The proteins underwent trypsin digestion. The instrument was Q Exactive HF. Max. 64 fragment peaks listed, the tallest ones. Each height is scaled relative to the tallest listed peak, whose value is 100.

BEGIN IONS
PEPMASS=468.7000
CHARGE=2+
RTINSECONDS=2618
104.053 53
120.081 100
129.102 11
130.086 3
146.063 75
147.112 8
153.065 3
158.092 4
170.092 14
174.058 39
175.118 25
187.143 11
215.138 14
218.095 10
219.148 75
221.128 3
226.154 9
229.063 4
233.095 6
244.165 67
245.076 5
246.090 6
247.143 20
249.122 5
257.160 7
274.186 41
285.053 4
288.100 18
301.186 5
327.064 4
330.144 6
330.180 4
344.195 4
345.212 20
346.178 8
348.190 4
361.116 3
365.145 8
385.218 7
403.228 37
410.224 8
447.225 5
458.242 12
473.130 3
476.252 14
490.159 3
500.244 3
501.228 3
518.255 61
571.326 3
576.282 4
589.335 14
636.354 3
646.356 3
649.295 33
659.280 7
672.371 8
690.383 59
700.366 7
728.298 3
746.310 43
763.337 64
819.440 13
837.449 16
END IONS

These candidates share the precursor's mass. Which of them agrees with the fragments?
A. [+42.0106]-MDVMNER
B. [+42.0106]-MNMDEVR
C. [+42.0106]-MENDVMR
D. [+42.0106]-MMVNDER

Option: B; peptide: [+42.0106]-MNMDEVR. The b and y ion matches total 3 for A, 8 for B, 3 for C and 3 for D.

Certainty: 99%
Fragment assignments: imm M at 104.053 | a1+ at 146.063 | y1-NH3+ at 158.092 | b1+ at 174.058 | y1+ at 175.118 | internal NM-CO at 218.095 | internal DE at 245.076 | internal NM at 246.090 | y2-NH3+ at 257.160 | y2+ at 274.186 | b2+ at 288.100 | internal NMD at 361.116 | y3-H2O+ at 385.218 | y3+ at 403.228 | internal NMDE at 490.159 | y4-H2O+ at 500.244 | y4-NH3+ at 501.228 | y4+ at 518.255 | y5+ at 649.295 | y6-NH3+ at 746.310 | y6+ at 763.337
Another precursor seems to contribute: VFTIMTPK, charge 2, m/z 468.77; its peaks: y1+ at 147.112 | y2+ at 244.165 | b2+ at 247.143 | y3+ at 345.212 | b3+ at 348.190 | y4+ at 476.252 | y5+ at 589.335 | y6+ at 690.383 | y7+ at 837.449